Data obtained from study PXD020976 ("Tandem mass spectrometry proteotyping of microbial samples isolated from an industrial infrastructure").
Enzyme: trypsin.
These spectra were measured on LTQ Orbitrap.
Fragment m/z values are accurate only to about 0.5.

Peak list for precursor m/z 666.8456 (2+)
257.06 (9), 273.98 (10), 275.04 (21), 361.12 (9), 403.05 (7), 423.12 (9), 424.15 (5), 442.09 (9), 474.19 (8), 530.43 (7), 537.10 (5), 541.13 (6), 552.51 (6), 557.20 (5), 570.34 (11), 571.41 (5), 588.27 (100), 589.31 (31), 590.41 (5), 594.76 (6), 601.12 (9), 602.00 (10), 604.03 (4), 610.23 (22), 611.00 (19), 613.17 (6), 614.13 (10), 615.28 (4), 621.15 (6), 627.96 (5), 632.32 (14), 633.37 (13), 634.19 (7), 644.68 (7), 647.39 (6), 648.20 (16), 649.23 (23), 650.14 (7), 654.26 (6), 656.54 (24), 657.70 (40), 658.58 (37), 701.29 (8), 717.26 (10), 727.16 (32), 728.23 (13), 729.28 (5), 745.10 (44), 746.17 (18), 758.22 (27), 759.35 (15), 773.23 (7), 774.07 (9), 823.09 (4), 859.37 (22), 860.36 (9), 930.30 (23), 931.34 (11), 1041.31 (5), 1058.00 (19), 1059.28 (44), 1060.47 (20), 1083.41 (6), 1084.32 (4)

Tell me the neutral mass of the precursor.
The value is 1331.677 Da, the product of (m/z − 1.00728) and 2.

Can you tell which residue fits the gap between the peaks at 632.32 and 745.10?
The residue matching the gap of 112.78 is leucine or isoleucine (L/I), residue mass 113.08.

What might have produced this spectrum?
IC(cam)EATGIPTDKK
How sure: 0.99

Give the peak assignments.
y2-H2O = 257.06, b2 = 273.98, y2 = 275.04, b3 = 403.05, b5-H2O = 557.20, y5 = 588.27, y5 isotope = 589.31, a6 = 604.03, y11^2+ = 610.23, b6-H2O = 614.13, b6-H2O isotope = 615.28, b6 = 632.32, parent-H2O^2+ = 657.70, y6 = 701.29, b7-H2O = 727.16, b7-H2O isotope = 728.23, b7 = 745.10, b7 isotope = 746.17, y7 = 758.22, y7 isotope = 759.35, y8 = 859.37, y8 isotope = 860.36, y9 = 930.30, y9 isotope = 931.34, y10 = 1059.28, y10 isotope = 1060.47

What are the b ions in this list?
b2, b3, b6 and b7.

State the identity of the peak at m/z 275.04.
Identity of m/z 275.04: y2 - the last 2 residues (KK), charge 1+.

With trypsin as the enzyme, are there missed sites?
Yes, 1: after K11.